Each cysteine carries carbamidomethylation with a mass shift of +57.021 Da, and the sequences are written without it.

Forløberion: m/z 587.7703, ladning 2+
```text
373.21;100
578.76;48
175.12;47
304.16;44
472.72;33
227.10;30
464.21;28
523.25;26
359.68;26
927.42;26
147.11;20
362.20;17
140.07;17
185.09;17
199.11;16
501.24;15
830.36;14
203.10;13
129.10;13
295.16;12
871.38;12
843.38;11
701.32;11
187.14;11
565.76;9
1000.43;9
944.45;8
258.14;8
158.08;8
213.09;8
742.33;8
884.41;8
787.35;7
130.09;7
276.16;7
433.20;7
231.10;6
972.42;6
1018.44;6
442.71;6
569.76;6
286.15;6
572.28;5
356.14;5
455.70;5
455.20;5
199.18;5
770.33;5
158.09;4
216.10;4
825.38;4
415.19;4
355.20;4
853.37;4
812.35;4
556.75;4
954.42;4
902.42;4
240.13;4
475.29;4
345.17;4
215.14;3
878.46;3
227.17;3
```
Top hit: ETPEEREER (0.99)
Modified residues: none | Formula: C46H75N15O21 | Calculated monoisotopic mass: 1173.5262 Da | Residues the ladder does not order: P3-E4
Assignments: y1-NH3+ 158.09, y1+ 175.12, int(TP) 199.11, a2+ 203.10, b2-H2O+ 213.09, int(PE) 227.10, b2+ 231.10, y2-H2O+ 286.15, y4++ 295.16, y2+ 304.16, int(PEE) 356.14, y5++ 359.68, y3-H2O+ 415.19, y3+ 433.20, y7-NH3++ 464.21, y7++ 472.72, y8++ 523.25, y4-NH3+ 572.28, precursor-H2O++ 578.76, y5-NH3+ 701.32, b6+ 742.33, int(PEEREE) 770.33, y6-NH3+ 830.36, a7+ 843.38, b7-H2O+ 853.37, b7+ 871.38, y7-NH3+ 927.42, y7+ 944.45, b8+ 1000.43

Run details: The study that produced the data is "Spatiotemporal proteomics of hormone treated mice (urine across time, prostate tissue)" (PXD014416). The sample analysed here came from Mus musculus. Recorded for this sample: material: prostate; treatment: untreated; time: 8 weeks. Protein digestion was performed with trypsin. Tandem mass spectra were obtained on Q Exactive by means of HCD fragmentation.